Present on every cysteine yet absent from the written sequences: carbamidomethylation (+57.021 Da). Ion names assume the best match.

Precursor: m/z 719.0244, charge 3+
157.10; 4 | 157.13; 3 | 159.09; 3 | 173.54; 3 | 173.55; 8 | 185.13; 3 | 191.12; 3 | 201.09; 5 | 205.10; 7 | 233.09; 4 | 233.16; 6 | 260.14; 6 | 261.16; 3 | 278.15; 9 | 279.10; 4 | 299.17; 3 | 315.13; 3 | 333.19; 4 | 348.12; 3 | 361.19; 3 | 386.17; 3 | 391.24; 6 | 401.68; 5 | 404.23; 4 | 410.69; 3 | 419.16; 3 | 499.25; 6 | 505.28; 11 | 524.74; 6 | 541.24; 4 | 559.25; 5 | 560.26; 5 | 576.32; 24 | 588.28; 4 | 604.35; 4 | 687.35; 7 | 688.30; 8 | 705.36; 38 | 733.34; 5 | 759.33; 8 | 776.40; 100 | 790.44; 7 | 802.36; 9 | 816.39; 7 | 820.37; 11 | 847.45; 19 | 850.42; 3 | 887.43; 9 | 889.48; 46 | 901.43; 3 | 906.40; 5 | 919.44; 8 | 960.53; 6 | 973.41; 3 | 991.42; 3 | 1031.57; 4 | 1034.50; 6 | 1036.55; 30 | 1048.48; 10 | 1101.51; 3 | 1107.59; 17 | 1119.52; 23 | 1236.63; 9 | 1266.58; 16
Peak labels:
278.15	y2
391.24	y3
505.28	y4
576.32	y5
705.36	y6
776.40	y7
889.48	y8
1036.55	y9
1107.59	y10
1236.63	y11
233.09	b2
361.19	b3
733.34	b7
820.37	b8
410.69	b8(2+)
919.44	b9
1048.48	b10
524.74	b10(2+)
1119.52	b11
560.26	b11(2+)
1266.58	b12
260.14	y2-H2O
687.35	y6-H2O
802.36	b8-H2O
401.68	b8-H2O(2+)
901.43	b9-H2O
1101.51	b11-H2O
205.10	a2
333.19	a3
157.13	internal-LA-CO
185.13	internal-LA
201.09	internal-EA
233.16	internal-FL-CO
261.16	internal-FL
299.17	internal-ANL
315.13	internal-EAN
386.17	internal-AEAN
559.25	internal-PGSMSV
Peptide call: TMKPGSMSVEAFLAEANLMK 99%
Modifications: none
Molecular formula: C93H155N23O29S3
Explained intensity: 77%
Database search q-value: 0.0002
Source protein: Tyrosine-protein kinase HCK (Hck, P08103)

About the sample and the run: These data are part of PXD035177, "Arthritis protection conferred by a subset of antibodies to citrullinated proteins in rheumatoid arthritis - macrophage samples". Species: Mus musculus. Sample details: material: macrophage protein extract; treatment: LPS stimulation overnight; dose: 500 ng/ml LPS; extract: immunoprecipitation with biotinylated monoclonal antibody. Digestion was done with trypsin. Measured on Orbitrap Fusion Lumos (HCD).